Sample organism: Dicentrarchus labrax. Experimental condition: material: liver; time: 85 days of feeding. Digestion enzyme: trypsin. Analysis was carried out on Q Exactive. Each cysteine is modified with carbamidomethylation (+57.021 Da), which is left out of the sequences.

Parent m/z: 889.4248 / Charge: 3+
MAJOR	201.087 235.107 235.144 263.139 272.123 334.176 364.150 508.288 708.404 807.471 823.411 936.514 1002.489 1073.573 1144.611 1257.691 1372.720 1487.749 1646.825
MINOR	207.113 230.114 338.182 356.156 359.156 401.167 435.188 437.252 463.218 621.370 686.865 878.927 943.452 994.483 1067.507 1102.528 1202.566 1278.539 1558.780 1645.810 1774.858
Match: VYAEAETQESADDLAHEVSLAVYR
Match confidence: 99%
Precursor mass error: +0.7 ppm; Share of listed intensity explained: 96%; Bonds covered: 19 of 23; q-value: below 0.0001; From protein: Phosphoacetylglucosamine mutase (pgm3, A0A8C4ELL2); Location: 534-557; Organism: Dicentrarchus labrax
Peak identities:
338.182,y2
437.252,y3
508.288,y4
621.370,y5
708.404,y6
807.471,y7
936.514,y8
1073.573,y9
1144.611,y10
1257.691,y11
1372.720,y12
686.865,y12 2+
1487.749,y13
1558.780,y14
1645.810,y15
823.411,y15 2+
1774.858,y16
1002.489,y18 2+
1102.528,y20 2+
1202.566,y22 2+
263.139,b2
334.176,b3
463.218,b4
878.927,y16-H2O 2+
943.452,y17-NH3 2+
235.144,a2
201.087,int. AE
207.113,int. YA-CO
230.114,int. TQ
235.107,int. YA
272.123,int. AEA
359.156,int. ETQ
364.150,int. YAE
401.167,int. AEAE
435.188,int. YAEA
1646.825,y15 iso1